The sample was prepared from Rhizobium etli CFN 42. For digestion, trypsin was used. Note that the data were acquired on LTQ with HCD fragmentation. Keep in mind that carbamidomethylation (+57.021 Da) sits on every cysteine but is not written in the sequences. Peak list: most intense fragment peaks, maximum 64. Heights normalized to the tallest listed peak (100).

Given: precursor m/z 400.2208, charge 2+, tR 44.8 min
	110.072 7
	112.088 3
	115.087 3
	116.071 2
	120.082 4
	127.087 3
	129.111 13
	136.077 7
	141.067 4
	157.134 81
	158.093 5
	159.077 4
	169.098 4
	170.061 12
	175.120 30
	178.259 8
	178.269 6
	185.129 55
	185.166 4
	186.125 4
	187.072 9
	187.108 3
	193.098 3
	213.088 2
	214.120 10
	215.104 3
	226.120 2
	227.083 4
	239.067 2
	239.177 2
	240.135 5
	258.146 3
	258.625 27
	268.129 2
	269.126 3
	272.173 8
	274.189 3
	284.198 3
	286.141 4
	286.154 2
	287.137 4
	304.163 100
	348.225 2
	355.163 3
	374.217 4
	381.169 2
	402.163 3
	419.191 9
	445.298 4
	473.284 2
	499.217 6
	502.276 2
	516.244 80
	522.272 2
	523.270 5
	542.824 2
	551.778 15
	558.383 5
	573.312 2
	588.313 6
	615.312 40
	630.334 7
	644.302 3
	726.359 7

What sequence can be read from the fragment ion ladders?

The precursor appears at m/z 400.2208 with charge 2+; its neutral mass is 798.427 Da.

y ladder as read from the C-terminus, with water plus a proton (19.018) as the base:
y1 175.120: +156.102 = R
y2 304.163: +129.043 = E
y3 419.191: +115.028 = D
y4 516.244: +97.053 = P
y5 615.312: +99.068 = V
Spacing between the final y ion and MH+: 184.12 = possibly A + L/I

Take a proton (1.007) as the start and read the b series from the N-terminus:
b2 185.129: +184.122 = possibly A + L/I
b3 284.198: +99.069 = V

These steps get as far as [184.122 Da]VPDER, leaving the gaps open.

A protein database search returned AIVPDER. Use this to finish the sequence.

AI weighs 184.121, for the gap of 184.122.
The peptide's calculated mass is 798.424 Da.

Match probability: 99%
Labelled peaks:
  304.163 y2
  157.134 a2
  516.244 y4
  185.129 b2
  615.312 y5
  175.120 y1
  258.625 y4(2+)
  419.191 y3
  499.217 y4-NH3
  158.093 y1-NH3
  287.137 y2-NH3
  402.163 y3-NH3
  284.198 b3
  112.088 imm. R-NH3
  286.154 y2-H2O
  213.088 int PD